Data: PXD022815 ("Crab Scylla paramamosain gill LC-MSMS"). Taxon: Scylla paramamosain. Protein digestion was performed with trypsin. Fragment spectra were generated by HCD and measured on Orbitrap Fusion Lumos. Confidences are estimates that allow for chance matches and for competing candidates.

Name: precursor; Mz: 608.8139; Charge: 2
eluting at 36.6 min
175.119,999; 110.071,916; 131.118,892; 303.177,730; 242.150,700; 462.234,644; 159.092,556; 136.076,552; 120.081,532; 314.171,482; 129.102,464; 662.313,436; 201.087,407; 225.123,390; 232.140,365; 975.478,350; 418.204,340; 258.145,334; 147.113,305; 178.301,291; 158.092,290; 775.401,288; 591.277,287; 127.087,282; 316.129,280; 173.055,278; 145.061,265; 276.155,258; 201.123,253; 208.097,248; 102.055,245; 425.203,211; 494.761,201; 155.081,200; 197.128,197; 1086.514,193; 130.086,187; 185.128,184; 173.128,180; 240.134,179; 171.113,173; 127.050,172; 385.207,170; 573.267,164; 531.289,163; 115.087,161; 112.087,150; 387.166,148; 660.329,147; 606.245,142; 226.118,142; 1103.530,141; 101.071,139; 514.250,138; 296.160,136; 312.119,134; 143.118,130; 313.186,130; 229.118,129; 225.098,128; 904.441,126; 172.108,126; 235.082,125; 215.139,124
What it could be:
1. LQAELAEWEK (0.99)
PTMs: none; Elemental formula: C55H85N13O18; Calculated mass: 1215.6136 Da; Precursor mass error: -0.3 ppm; Explained intensity: 40%; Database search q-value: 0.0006; Protein: ATP synthase subunit d, mitochondrial (O3P69_016705, A0AAW0SXV8); Residues: 115-124
Fragment assignments:
- 101.071: Q immonium
- 102.055: E immonium
- 129.102: y1-H2O
- 130.086: y1-NH3
- 147.113: y1
- 159.092: W immonium
- 225.123: b2-NH3
- 242.150: b2
- 258.145: y2-H2O
- 276.155: y2
- 296.160: b3-NH3
- 313.186: b3
- 314.171: internal AEL
- 385.207: internal AELA
- 387.166: internal AEW
- 425.203: b4-NH3
- 462.234: y3
- 573.267: y4-H2O
- 591.277: y4
- 662.313: y5
- 775.401: y6
- 904.441: y7
- 975.478: y8
- 1086.514: y9-NH3
- 1103.530: y9